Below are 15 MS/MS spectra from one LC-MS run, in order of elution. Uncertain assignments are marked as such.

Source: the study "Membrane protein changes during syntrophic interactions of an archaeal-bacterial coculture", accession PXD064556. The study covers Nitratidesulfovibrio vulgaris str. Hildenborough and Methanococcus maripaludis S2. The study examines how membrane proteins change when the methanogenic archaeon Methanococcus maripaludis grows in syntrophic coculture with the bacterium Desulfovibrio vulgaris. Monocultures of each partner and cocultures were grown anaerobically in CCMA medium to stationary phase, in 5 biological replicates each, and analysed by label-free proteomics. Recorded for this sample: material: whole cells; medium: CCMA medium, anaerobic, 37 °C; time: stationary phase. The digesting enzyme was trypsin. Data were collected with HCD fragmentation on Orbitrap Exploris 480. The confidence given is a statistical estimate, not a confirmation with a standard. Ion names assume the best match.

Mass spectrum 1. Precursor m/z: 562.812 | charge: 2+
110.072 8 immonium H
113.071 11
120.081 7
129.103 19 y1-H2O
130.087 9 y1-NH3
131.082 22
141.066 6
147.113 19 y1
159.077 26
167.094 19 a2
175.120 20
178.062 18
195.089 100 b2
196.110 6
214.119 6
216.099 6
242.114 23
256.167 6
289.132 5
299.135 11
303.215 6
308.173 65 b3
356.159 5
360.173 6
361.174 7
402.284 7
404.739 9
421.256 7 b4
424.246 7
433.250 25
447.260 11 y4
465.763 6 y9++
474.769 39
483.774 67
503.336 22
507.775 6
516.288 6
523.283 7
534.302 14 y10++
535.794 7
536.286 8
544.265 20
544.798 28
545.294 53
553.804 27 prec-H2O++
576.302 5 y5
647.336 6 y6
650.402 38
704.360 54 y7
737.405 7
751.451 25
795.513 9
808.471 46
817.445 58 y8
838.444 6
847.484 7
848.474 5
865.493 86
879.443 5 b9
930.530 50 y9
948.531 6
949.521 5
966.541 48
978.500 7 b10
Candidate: GHLIGAESNVK
Assignment confidence: firm, 99%
Other possibilities: none found
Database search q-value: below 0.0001
Probable second peptide in the scan: GTTGGTFTVRK (2+), giving b2 159.08, y2 303.22, y3 402.28, y5 650.40, y6 751.45, y7 808.47, y8 865.49, y9 966.54

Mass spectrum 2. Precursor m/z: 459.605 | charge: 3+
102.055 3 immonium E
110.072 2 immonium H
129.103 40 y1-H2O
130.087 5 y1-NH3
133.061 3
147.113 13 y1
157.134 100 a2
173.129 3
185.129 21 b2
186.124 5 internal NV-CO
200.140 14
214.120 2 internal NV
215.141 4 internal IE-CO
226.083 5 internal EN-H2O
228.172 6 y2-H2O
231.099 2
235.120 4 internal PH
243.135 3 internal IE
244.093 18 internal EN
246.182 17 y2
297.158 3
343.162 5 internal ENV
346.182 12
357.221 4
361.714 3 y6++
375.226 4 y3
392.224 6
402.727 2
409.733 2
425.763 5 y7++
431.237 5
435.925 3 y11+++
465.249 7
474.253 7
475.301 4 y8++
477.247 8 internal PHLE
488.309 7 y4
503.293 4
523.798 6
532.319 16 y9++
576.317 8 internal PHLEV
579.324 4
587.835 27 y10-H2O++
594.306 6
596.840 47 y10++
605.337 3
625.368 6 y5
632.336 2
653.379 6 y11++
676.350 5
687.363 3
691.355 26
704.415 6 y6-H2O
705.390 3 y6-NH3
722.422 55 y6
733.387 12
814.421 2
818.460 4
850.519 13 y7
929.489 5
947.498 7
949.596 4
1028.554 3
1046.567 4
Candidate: AIENVKPHLEVK
Assignment confidence: firm, 99%
Other possibilities: none found
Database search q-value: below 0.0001

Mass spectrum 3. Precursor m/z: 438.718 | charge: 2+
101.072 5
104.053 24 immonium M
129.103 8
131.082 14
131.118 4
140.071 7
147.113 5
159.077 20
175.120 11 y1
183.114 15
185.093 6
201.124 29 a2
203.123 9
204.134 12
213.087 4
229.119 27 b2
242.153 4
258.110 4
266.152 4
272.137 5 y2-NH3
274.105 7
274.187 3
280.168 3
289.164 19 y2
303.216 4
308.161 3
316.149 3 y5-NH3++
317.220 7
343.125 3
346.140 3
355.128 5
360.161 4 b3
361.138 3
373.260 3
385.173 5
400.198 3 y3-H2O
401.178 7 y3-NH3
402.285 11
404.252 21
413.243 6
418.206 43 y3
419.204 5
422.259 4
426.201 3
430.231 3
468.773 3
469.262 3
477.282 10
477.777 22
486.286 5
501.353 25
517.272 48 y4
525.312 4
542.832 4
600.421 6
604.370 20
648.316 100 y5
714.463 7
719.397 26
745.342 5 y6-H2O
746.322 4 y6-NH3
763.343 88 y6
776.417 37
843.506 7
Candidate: LDMVENR
Assignment confidence: firm, 99%
Other possibilities: none found
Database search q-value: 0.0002
Probable second peptide in the scan: TGDSISIGK (2+), giving y1 147.11, b2 159.08, y2 204.13, b3 274.11, y3 317.22, b4 361.14, y4 404.25, y6 604.37, y7 719.40, y8 776.42

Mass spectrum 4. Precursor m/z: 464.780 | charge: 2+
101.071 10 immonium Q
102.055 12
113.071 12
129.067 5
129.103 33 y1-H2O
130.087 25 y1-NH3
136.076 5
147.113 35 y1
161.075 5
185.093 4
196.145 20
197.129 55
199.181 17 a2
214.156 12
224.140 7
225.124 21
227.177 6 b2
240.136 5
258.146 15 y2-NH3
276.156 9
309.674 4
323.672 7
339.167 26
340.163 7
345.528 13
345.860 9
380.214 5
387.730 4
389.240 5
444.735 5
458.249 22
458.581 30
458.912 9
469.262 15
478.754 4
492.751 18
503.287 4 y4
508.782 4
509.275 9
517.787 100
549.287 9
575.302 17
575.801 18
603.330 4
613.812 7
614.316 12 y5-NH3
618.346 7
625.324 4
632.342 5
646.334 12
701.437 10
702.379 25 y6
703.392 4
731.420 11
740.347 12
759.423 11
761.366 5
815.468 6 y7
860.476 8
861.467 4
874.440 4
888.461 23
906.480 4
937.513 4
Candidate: LLAQDLQK
Assignment confidence: good, 95%
Other possibilities: none found
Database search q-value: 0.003

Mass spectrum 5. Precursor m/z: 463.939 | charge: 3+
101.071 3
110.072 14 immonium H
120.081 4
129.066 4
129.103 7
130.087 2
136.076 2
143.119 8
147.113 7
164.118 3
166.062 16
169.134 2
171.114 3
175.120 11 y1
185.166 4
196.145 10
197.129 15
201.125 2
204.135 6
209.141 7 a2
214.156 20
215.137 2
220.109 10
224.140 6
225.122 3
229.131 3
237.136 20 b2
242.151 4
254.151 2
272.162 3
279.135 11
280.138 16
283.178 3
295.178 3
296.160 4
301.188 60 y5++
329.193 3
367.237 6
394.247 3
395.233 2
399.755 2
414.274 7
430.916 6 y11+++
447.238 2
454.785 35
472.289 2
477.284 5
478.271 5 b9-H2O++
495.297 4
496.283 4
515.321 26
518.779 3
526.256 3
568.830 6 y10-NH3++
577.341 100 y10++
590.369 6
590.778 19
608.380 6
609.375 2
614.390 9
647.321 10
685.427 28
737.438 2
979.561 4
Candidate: VHPGRIEALLER
Assignment confidence: fair, 75%
Other possibilities: something unlisted [speculative, 25%]
Probable second peptide in the scan: QIAVTLPGK (2+), giving y1 147.11, y2 204.14, b2 242.15, y4 414.27, y5 515.32, y6 614.39, y7 685.43

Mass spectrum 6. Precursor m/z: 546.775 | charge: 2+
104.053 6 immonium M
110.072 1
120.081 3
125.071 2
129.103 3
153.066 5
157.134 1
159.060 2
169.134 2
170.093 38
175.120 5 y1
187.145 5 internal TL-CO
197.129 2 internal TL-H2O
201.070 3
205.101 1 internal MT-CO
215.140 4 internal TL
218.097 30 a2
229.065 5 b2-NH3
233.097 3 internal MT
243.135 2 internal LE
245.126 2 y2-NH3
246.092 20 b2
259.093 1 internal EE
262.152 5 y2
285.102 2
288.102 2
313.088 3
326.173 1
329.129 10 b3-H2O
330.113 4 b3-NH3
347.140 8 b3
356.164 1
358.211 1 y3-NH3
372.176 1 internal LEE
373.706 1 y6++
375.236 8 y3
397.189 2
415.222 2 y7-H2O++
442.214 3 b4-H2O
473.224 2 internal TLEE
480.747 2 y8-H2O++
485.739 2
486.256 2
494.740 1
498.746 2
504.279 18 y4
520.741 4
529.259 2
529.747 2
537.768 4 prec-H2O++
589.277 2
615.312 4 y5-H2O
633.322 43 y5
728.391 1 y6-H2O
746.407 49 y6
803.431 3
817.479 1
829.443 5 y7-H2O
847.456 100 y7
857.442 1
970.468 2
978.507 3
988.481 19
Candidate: NMTLEELSR
Assignment confidence: tentative, 50%
Other possibilities: NMTIEELSR [tentative, 50%]
The I/L forms fit the peaks equally well.

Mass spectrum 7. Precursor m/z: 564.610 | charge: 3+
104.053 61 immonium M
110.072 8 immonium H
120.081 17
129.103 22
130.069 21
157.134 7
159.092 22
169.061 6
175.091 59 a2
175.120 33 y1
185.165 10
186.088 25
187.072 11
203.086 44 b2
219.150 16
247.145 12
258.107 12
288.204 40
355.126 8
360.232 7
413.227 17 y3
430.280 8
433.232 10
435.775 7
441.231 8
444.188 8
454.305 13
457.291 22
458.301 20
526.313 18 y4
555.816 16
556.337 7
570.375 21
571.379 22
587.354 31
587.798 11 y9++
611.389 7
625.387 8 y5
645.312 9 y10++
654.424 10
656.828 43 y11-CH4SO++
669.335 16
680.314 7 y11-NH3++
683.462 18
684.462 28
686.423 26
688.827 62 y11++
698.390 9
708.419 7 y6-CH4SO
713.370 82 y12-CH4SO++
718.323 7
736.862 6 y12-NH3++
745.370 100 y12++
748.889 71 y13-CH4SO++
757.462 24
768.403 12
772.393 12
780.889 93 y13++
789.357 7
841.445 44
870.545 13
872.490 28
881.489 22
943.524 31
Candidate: MALSDRMDM(+15.99)VLTHR
Assignment confidence: tentative, 55%
Other possibilities: MALSDRM(+15.99)DMVLTHR [tentative, 40%]
These differ only in where the modification sits.
Probable second peptide in the scan: DAAWILPGRK (2+), giving b2 187.07, b4 444.19, y4 457.29, y5 570.38, y6 683.46

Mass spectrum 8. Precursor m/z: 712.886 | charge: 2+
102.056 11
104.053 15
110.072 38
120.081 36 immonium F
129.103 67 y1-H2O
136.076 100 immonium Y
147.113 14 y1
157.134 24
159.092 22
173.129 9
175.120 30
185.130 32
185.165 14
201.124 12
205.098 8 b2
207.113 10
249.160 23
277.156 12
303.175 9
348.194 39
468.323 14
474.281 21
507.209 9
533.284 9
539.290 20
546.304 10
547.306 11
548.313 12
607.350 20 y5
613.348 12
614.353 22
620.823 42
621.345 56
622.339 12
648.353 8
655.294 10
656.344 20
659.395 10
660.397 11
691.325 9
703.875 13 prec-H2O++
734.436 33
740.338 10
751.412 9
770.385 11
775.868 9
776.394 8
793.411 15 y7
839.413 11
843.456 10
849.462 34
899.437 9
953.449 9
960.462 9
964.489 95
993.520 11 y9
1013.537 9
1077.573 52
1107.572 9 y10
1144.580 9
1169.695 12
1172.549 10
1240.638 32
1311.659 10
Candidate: GFLNTVADPLYSK
Assignment confidence: good, 90%
Other possibilities: none found
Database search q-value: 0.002

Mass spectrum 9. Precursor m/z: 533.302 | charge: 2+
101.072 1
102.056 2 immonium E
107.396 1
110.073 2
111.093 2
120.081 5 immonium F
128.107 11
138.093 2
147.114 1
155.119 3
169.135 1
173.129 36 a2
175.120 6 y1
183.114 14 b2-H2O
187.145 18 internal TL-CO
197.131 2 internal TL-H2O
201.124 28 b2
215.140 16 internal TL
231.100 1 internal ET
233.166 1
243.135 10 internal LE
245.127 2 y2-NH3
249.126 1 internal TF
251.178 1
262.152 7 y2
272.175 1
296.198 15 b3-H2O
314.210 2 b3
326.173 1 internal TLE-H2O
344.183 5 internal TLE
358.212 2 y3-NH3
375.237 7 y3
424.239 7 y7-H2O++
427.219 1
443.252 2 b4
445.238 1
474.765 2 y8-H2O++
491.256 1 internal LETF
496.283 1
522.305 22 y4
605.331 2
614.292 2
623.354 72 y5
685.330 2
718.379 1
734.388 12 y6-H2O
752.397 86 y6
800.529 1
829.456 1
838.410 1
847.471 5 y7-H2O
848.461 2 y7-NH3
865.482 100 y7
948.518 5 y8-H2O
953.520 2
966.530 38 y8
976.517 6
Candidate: VTLETFLSR
Assignment confidence: firm, 99%
Other possibilities: none found
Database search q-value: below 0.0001

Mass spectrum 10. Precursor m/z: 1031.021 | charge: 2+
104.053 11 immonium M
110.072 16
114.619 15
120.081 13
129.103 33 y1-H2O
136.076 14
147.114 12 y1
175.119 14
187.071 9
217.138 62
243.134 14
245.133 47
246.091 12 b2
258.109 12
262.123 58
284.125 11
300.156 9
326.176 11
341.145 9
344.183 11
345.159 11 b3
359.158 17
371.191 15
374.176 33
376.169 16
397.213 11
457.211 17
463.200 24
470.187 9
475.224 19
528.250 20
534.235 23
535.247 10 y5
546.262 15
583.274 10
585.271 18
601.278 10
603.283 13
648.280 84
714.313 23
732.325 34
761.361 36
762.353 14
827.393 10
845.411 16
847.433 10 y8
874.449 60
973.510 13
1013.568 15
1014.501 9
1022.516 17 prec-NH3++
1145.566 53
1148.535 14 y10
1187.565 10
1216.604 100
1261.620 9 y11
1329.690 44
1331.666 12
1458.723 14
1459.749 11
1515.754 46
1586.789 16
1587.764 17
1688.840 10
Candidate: NMVQAQKLWDALQAEGMK
Assignment confidence: good, 90%
Other possibilities: none found
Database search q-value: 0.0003

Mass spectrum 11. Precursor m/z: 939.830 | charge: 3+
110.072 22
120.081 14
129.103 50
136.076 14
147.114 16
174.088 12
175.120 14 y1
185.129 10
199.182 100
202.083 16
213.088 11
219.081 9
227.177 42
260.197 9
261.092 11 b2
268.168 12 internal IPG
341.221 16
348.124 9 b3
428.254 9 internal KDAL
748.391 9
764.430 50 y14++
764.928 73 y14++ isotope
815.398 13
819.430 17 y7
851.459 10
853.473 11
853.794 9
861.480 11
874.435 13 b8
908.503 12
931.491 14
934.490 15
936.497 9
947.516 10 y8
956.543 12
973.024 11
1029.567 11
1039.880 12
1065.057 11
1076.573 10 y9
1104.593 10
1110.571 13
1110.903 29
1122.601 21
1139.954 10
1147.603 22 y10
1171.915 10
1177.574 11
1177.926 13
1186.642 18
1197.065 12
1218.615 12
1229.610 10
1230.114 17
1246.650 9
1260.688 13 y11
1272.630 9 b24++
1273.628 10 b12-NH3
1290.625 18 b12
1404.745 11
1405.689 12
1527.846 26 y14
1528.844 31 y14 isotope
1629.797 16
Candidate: MESVKDALESSIPGIIAEKEEISSVR
Assignment confidence: good, 90%
Other possibilities: none found
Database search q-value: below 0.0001

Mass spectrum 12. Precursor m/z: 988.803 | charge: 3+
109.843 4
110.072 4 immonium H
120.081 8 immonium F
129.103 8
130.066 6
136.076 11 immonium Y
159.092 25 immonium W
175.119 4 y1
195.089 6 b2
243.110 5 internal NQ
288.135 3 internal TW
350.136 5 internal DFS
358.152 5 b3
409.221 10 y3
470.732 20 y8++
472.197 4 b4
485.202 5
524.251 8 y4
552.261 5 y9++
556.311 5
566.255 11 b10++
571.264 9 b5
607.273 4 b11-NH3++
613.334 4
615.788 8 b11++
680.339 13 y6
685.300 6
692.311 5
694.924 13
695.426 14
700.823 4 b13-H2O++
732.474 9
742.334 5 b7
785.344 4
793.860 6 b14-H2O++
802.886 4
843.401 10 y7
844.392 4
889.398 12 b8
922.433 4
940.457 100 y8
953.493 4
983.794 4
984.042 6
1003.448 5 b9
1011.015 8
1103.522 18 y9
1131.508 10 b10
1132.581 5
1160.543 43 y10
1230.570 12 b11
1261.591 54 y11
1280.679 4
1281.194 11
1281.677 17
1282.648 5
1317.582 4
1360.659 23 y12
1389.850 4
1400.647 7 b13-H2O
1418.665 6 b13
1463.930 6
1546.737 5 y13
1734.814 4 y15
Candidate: GHYNVNGFNQVSTWVTGYPYGVDFSR
Assignment confidence: firm, 99%
Other possibilities: none found
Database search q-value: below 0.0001

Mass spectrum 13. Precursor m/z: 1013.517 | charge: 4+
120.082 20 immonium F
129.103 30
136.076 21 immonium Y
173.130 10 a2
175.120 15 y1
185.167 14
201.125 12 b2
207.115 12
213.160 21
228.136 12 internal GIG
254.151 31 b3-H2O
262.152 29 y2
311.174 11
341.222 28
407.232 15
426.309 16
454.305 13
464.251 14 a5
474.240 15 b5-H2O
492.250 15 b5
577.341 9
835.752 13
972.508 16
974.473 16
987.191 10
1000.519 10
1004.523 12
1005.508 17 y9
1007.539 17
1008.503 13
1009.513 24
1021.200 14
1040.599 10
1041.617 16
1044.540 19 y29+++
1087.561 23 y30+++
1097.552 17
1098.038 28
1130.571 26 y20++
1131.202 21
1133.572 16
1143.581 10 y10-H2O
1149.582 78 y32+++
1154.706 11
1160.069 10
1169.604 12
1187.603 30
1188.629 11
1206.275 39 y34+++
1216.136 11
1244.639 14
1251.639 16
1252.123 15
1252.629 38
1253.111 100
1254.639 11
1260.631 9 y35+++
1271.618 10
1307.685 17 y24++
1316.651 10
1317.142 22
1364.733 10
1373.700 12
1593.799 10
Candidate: LSAYGIGEEAFDAIIAGLKEKGHTAMSERGDLTLEDSR
Assignment confidence: good, 90%
Other possibilities: none found
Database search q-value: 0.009

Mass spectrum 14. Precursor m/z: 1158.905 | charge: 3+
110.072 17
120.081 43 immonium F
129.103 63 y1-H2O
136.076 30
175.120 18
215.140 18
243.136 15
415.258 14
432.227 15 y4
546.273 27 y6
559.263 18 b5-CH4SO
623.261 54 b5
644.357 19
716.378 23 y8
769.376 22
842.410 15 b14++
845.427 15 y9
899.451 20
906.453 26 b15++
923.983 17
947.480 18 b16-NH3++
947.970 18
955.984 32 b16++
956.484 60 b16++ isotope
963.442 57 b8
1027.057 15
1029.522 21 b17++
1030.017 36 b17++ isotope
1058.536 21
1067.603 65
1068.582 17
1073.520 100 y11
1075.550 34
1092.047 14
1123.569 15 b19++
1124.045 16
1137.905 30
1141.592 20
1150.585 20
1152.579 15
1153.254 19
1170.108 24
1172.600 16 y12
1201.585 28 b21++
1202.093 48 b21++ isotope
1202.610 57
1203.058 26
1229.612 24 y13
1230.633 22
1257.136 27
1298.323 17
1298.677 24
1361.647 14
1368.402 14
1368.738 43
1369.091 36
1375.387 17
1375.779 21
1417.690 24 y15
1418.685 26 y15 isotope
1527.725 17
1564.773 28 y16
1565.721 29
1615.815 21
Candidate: M(+15.99)FGRDPKDPFSEIFKVFGMGVPMEGLGGPMGK
Assignment confidence: good, 90%
Other possibilities: none found
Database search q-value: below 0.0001

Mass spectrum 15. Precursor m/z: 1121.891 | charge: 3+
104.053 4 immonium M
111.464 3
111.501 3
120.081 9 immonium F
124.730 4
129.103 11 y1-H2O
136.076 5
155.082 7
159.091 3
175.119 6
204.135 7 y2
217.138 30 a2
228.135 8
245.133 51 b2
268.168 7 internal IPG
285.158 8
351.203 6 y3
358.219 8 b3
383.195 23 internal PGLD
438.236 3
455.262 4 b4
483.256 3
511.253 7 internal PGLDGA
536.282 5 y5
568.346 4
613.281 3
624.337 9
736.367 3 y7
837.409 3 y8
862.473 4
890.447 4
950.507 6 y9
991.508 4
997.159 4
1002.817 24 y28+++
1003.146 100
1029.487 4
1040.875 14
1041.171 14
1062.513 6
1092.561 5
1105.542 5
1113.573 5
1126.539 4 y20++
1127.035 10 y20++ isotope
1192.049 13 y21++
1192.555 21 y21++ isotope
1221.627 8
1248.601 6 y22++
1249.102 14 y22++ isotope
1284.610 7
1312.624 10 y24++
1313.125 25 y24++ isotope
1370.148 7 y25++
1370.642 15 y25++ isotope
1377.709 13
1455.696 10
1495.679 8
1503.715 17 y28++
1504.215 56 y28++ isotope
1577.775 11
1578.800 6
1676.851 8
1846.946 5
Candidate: MLIPGLDGAIMEMNVGEERELDLTAENAFGK
Assignment confidence: good, 90%
Other possibilities: none found
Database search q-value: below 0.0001
Probable second peptide in the scan: NLGIGIVAEGVETEAQLDFLR (2+), giving y1 175.12, b2 228.14, b3 285.16, b6 568.35, y12 1377.71, y15 1676.85